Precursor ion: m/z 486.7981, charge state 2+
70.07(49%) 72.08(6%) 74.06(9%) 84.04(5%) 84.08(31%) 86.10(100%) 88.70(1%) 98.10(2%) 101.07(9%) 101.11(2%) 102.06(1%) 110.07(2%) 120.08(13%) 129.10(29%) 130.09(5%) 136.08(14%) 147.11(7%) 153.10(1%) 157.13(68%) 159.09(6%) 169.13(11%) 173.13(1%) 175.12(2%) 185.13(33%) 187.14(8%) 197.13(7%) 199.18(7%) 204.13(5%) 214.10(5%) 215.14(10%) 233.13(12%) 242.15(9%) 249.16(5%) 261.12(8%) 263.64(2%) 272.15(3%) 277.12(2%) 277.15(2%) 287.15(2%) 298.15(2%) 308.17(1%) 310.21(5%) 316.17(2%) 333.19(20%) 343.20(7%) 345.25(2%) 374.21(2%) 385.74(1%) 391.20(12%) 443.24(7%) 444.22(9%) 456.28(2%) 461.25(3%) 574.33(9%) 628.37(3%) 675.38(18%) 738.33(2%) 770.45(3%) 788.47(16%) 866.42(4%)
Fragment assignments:
147.11,y1 +K
333.19,y2 +W
461.25,y3 +Q
574.33,y4 +L
675.38,y5 +T
788.47,y6 +L
185.13,b2 +AL
129.10,y1-H2O
130.09,y1-NH3
316.17,y2-NH3
444.22,y3-NH3
770.45,y6-H2O
385.74,y6-H2O 2+
157.13,a2
187.14,int. LT-CO
197.13,int. LT-H2O
215.14,int. LT
242.15,int. LQ
343.20,int. TLQ
456.28,int. LTLQ
74.06,T immonium
84.04,Q-NH3 immonium
84.08,K-NH3 immonium
86.10,L/I immonium
101.07,Q immonium
101.11,K immonium
159.09,W immonium
Best match: ALLTLQWK [0.99]
Theoretical neutral mass: 971.5804 Da
Precursor error: +1.3 ppm
Explained intensity: 69%
Cleavages seen: 6 of 7
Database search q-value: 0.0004
Source protein: Uncharacterized protein (DPMN_127737, A0A9D4H2K2)
Position in protein: 287-294
Species: Dreissena polymorpha
Observed mass: 971.582 Da
Order not shown by the fragments: A1-L2

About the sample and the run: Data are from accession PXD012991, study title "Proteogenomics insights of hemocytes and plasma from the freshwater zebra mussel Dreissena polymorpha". Taxon: Dreissena polymorpha. The peptides result from digestion with trypsin. The instrument was Q Exactive.